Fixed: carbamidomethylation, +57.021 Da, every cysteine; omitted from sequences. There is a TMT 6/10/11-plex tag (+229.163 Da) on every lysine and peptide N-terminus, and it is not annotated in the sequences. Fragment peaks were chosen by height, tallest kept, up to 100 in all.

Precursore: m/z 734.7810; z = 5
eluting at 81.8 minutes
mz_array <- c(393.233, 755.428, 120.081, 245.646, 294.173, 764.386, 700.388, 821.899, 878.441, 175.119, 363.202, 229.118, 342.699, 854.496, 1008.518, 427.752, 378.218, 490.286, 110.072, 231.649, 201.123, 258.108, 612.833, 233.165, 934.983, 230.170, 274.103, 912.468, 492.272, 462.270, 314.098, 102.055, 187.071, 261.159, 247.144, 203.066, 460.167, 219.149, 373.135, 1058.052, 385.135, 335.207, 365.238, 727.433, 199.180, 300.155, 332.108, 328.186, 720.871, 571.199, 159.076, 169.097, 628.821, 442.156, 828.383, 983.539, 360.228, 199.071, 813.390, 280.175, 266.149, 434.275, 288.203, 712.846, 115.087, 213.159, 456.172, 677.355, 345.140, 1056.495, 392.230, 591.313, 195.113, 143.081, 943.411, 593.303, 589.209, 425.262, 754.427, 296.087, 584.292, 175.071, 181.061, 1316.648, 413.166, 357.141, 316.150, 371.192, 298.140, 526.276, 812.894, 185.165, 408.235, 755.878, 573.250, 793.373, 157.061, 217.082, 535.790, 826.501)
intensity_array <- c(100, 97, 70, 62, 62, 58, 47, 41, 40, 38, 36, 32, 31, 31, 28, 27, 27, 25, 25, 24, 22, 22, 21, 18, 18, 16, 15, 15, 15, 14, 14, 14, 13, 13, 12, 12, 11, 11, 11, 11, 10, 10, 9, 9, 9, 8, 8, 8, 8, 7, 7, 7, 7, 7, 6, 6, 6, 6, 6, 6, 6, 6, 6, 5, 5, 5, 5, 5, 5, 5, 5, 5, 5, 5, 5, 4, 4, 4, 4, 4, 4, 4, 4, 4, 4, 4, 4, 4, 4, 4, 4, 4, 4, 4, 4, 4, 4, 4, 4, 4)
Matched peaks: 175.12 = y1, 288.20 = y2, 425.26 = y3, 700.39 = y6, 912.47 = y8, 612.83 = y11^2, 677.36 = y12^2, 720.87 = y13^2, 764.39 = y14^2, 821.90 = y15^2, 878.44 = y16^2, 934.98 = y17^2, 1008.52 = y18^2, 1058.05 = y19^2, 393.23 = b1, 490.29 = b2, 755.43 = b5, 854.50 = b6, 983.54 = b7, 408.24 = y3-17, 526.28 = y9-17^2, 755.88 = y14-17^2, 812.89 = y15-18^2, 813.39 = y15-17^2, 365.24 = a1, 727.43 = a5, 826.50 = a6, 115.09 = AA-28 internal, 143.08 = AA internal, 157.06 = SS-18 internal, 159.08 = DA-28 internal, 169.10 = PA internal, 175.07 = SS internal, 185.17 = IV-28 internal, 187.07 = DA internal, 195.11 = PP internal, 199.07 = ES-18 internal, 201.12 = VE-28 internal, 203.07 = SD internal, 213.16 = IV internal, 217.08 = ES internal, 219.15 = VF-28 internal, 229.12 = VE internal, 233.17 = FL-28 internal, 247.14 = VF internal, 258.11 = DAA internal, 261.16 = FL internal, 266.15 = PPA internal, 274.10 = SDA internal, 298.14 = VES-18 internal, 300.16 = AVE internal, 314.10 = ESD-18 internal, 316.15 = VES internal, 328.19 = DIV internal, 332.11 = ESD internal, 345.14 = SDAA internal, 360.23 = IVF internal, 363.20 = PPPA internal, 371.19 = AADI internal, 373.14 = DAAD internal, 462.27 = PPPAV internal, 591.31 = PPPAVE internal, 102.06 = imm(E), 110.07 = imm(H), 120.08 = imm(F), 230.17 = tag ion
First choice: YPPPAVESDAADIVFLIDSSEGVRPDGFAHIR (confidence 0.99)
PTMs: only the fixed ones; Monoisotopic mass: 3668.8678 Da; Precursor error: +0.2 ppm; Explained intensity: 74%; Source protein: Collagen alpha-3(VI) chain (COL6A3, P12111); Residues: 1425-1456; Species: Homo sapiens

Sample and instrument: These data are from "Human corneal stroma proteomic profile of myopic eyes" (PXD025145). The sample analysed here came from Homo sapiens. Protein digestion was performed with trypsin. Instrument = Q Exactive; fragmentation = HCD.